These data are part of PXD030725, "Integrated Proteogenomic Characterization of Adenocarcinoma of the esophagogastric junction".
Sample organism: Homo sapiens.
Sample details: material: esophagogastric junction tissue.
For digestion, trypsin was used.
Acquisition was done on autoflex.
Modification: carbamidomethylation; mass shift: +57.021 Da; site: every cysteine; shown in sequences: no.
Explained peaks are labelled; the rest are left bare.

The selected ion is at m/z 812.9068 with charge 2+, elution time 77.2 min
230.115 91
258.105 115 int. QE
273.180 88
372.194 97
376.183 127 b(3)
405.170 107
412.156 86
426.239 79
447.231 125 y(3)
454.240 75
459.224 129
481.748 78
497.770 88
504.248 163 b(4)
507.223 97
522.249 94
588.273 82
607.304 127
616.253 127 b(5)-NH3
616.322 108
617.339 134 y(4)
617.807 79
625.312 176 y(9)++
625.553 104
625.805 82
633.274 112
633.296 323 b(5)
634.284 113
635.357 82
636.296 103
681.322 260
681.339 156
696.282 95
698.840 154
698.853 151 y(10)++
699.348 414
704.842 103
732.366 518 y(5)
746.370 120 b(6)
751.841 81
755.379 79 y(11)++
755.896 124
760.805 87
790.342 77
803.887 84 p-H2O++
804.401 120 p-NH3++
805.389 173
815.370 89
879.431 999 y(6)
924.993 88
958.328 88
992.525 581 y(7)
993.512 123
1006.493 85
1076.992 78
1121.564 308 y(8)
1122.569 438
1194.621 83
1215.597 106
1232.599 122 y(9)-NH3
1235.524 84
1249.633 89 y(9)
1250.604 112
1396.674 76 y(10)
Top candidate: DIFQEIFDK[Acetyl]HYK
Reliability: 0.90
Modifications: acetylation on K9 | Calculated mass: 1623.7933 Da | Mass error: +3.5 ppm | Explained intensity: 47% | Protein match: Isocitrate dehydrogenase [NADP], mitochondrial (IDH2, P48735) | Protein positions: 264-275 | Protein's organism: Homo sapiens